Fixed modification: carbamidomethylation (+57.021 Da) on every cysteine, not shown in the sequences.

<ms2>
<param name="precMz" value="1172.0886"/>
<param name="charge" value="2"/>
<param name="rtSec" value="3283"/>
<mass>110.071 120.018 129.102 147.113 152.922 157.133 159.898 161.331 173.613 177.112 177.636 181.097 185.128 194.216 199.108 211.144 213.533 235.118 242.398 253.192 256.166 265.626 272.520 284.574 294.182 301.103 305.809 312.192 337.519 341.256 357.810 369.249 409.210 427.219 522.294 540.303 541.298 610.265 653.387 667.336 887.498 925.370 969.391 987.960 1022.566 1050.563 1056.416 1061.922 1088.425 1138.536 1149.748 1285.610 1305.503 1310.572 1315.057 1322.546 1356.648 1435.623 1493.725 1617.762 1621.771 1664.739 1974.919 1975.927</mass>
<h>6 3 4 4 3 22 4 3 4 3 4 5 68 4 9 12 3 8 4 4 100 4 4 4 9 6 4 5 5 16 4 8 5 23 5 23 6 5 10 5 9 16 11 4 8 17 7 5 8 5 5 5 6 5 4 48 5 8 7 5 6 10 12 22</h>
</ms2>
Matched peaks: {"110.071": "H immonium", "157.133": "a2", "181.097": "PT-H2O internal", "185.128": "b2", "199.108": "PT internal", "211.144": "IP internal", "235.118": "PH internal", "256.166": "b3", "294.182": "IPT-H2O internal", "312.192": "IPT internal", "341.256": "a4", "369.249": "b4", "427.219": "PTID internal", "540.303": "PTIDI internal", "610.265": "PHYPD internal", "653.387": "PTIDII internal", "925.370": "y8", "987.960": "y17++", "1088.425": "y9", "1305.503": "y11-NH3", "1322.546": "y11", "1435.623": "y12", "1974.919": "y17", "1975.927": "y17 M+1"}
First choice: IAAIPTIDIIPHYPDCAQSTF
Reliability: 0.90
Competing matches: none found
Molecular formula: C107H163N25O32S
Calculated mass: 2342.1617 Da
Precursor mass error: +0.4 ppm
Intensity explained: 68%
Backbone bonds with an ion: 7 of 20
Measured neutral mass: 2342.163 Da
Peptide ends: one end was not made by the enzyme
Order not shown by the fragments: I1-A2, P5-I9, P11-H12, P14-F21

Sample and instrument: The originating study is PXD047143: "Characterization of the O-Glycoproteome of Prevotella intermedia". The sample originates from Prevotella intermedia ATCC 25611 = DSM 20706. For digestion, trypsin was used. Spectra from Orbitrap Fusion Lumos.